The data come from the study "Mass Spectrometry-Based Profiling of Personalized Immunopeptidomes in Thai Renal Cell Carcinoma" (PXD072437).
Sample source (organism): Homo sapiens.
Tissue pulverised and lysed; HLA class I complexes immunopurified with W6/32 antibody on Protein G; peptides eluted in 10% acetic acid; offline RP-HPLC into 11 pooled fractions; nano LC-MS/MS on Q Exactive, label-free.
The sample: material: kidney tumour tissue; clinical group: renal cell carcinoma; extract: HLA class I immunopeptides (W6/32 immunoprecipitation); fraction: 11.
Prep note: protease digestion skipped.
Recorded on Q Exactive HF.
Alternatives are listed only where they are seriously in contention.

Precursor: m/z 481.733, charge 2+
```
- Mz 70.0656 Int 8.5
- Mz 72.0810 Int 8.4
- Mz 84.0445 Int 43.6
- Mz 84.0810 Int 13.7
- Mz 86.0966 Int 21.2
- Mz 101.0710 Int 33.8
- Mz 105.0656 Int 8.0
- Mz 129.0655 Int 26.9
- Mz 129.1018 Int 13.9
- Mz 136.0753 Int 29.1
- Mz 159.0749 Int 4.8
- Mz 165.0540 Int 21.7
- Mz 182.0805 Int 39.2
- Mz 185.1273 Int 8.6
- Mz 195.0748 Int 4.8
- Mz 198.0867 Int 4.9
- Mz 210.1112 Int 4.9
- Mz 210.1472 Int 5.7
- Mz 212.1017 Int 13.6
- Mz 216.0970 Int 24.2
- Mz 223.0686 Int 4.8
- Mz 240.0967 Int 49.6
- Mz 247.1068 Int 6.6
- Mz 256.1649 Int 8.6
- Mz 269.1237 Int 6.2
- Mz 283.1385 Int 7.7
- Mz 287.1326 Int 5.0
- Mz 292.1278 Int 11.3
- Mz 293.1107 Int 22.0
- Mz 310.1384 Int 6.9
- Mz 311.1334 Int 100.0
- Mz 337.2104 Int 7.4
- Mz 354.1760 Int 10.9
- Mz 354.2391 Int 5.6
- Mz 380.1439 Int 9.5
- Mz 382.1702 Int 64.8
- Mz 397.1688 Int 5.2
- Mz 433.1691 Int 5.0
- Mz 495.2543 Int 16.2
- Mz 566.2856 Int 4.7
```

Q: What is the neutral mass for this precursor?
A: First m/z − 1.00728, then × 2: 961.451 Da.

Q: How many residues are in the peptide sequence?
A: The peptide has 9 residues.

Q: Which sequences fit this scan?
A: (pyro)-QQAALASQY
Estimated confidence: secure
Close rivals: none close

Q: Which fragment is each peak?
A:
a1: 84.0445
L/I immonium: 86.0966
Q immonium: 101.0710
Y immonium: 136.0753
int AS: 159.0749
y1: 182.0805
int AL: 185.1273
int SQ-H2O: 198.0867
a2: 212.1017
int SQ: 216.0970
b2-NH3: 223.0686
b2: 240.0967
int AAL: 256.1649
int ASQ-H2O: 269.1237
a3: 283.1385
int ASQ: 287.1326
y2-H2O: 292.1278
y2-NH3: 293.1107
y2: 310.1384
b3: 311.1334
a4: 354.1760
y3-NH3: 380.1439
b4: 382.1702
y3: 397.1688
b5: 495.2543
b6: 566.2856

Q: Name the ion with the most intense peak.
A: m/z 311.1334 corresponds to b3, i.e. the first 3 residues (QQA), charge 1+.

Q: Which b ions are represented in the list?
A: b2, b3, b4, b5 and b6.

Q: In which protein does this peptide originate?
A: Protein PRRC2C (PRRC2C, Q9Y520), residues 233 to 241.

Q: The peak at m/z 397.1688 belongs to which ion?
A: Assignment for m/z 397.1688: y3, i.e. the last 3 residues (SQY), charge 1+.